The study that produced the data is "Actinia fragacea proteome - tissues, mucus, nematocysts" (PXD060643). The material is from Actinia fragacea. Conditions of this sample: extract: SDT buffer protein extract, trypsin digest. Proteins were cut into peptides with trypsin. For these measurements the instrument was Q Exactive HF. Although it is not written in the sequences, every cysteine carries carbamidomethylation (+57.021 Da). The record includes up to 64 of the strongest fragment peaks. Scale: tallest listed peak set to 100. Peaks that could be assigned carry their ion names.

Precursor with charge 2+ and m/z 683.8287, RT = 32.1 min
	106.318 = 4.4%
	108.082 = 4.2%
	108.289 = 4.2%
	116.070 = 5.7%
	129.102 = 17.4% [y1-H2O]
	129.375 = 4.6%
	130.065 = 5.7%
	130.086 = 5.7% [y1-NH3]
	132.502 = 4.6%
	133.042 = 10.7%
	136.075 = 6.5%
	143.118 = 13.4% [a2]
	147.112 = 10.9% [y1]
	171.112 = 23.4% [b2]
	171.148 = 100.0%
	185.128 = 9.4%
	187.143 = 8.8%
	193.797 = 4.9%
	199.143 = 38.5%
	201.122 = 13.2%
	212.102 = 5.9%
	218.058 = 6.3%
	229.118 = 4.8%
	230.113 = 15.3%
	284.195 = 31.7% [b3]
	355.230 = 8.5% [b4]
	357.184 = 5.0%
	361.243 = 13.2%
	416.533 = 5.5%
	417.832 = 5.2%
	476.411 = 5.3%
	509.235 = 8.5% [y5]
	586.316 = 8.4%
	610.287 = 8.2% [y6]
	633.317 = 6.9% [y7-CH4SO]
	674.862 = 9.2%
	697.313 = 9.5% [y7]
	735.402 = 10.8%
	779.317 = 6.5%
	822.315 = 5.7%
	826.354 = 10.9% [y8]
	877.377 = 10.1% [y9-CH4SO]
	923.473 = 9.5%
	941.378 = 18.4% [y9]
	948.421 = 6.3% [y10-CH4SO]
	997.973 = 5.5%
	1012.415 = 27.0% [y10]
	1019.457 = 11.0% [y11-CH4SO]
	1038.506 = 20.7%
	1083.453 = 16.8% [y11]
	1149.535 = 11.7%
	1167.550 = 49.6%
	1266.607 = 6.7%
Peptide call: GLLAADESTGTM(+15.99)GK
Conf.: 99%
Modified residues: oxidation on M12
Chemical formula: C55H95N15O23S
Mass error: -1.3 ppm
Bond coverage: 9 of 13
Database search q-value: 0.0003
Observed mass: 1365.643 Da
Stretches of unproven order: G1-L2, G10-G13